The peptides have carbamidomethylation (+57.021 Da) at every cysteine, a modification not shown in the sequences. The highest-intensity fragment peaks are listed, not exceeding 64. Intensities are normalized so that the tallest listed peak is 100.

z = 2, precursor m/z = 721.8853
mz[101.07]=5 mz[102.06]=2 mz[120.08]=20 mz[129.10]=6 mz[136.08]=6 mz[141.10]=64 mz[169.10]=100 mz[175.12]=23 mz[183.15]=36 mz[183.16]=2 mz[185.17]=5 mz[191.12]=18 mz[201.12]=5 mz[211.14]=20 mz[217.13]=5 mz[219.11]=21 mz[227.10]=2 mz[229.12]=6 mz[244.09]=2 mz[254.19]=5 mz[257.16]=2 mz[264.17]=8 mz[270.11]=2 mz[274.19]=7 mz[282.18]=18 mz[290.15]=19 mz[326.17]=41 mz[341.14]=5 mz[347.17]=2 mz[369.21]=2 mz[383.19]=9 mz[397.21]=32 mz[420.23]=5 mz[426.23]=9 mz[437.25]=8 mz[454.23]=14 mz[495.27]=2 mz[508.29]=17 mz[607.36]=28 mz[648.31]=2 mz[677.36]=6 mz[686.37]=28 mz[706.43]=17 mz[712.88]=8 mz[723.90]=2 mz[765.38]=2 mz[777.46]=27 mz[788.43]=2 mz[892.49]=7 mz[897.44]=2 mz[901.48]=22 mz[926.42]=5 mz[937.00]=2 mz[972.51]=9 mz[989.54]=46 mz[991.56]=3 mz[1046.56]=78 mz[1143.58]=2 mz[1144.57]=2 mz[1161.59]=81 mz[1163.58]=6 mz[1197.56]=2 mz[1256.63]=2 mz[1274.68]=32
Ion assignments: immonium Y 136.08 | a2 141.10 | b2 169.10 | y1 175.12 | internal PL-28 183.15 | internal LD-28 201.12 | internal PL 211.14 | internal LD 229.12 | a3 254.19 | y2-17 257.16 | b3-18 264.17 | internal DGP 270.11 | y2 274.19 | b3 282.18 | internal PLD 326.17 | internal GPDA 341.14 | a4 369.21 | internal PLDG 383.19 | b4 397.21 | a5 426.23 | y3 437.25 | b5 454.23 | y9^2 495.27 | y4 508.29 | y5 607.36 | y13-18^2 677.36 | y13^2 686.37 | y6 706.43 | precursor-18^2 712.88 | y7 777.46 | y8 892.49 | y9-17 972.51 | y9 989.54 | y10 1046.56 | y11-18 1143.58 | y11-17 1144.57 | y11 1161.59 | y12 1274.68
Possible sequences:
1. APLDGPDAVVAYVR	0.99
PTMs: none; Chemical formula: C65H103N17O20; Matched intensity: 83%; Backbone bonds with an ion: 13 of 13; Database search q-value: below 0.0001; Neutral mass: 1441.756 Da; Residues the ladder does not order: none

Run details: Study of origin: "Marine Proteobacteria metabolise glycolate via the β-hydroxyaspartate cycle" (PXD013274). The sample was prepared from Paracoccus denitrificans PD1222. Sample conditions: strain: PD1222; material: cells; time: mid-exponential phase; extract: SDS lysate, tryptic peptides (SP3). Peptides were generated by digestion with trypsin. Mass spectrometer: Q Exactive.